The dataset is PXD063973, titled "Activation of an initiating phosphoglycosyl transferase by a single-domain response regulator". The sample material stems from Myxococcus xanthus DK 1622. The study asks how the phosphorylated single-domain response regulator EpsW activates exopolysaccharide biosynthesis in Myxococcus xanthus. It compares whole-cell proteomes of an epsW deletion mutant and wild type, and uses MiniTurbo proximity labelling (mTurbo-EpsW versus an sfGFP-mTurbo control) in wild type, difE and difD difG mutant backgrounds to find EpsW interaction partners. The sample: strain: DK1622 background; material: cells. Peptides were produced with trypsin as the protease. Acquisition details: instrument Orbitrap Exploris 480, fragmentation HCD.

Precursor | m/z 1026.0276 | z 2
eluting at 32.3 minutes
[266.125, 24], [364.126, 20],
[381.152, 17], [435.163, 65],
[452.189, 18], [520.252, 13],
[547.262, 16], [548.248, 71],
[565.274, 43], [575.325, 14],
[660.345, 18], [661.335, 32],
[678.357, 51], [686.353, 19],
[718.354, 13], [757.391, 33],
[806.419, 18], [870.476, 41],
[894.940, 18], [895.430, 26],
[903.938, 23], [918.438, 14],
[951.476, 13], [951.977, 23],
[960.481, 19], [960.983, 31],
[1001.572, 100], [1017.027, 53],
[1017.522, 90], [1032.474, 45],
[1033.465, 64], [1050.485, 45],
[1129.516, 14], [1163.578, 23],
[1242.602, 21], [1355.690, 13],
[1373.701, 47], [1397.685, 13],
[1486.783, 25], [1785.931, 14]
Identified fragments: 1001.572 -> y9; 1373.701 -> y13; 1486.783 -> y14; 1785.931 -> y17; 266.125 -> b2; 381.152 -> b3; 452.189 -> b4; 565.274 -> b5; 678.357 -> b6; 806.419 -> b8; 1050.485 -> b10; 903.938 -> b17++; 960.481 -> b18++; 1355.690 -> y13-H2O; 364.126 -> b3-NH3; 435.163 -> b4-NH3; 547.262 -> b5-H2O; 548.248 -> b5-NH3; 660.345 -> b6-H2O; 661.335 -> b6-NH3; 718.354 -> b7-NH3; 918.438 -> b9-NH3; 1032.474 -> b10-H2O; 1033.465 -> b10-NH3; 686.353 -> b13-NH3++; 894.940 -> b17-H2O++; 895.430 -> b17-NH3++; 951.476 -> b18-H2O++; 1017.027 -> p-H2O++; 1017.522 -> p-NH3++; 951.977 -> b18-H2O++ isotope; 960.983 -> b18++ isotope
ID: QHDALLGAEDPKLSEMALL
Confidence: 99%
PTMs: none
Theoretical neutral mass: 2050.0405 Da
Error: +0.1 ppm
Species: Myxococcus xanthus
Observed mass: 2050.041 Da
Termini: one end was not made by the enzyme
Residues the ladder does not order: Q1-H2, G7-A8, E9-D10, P11-A17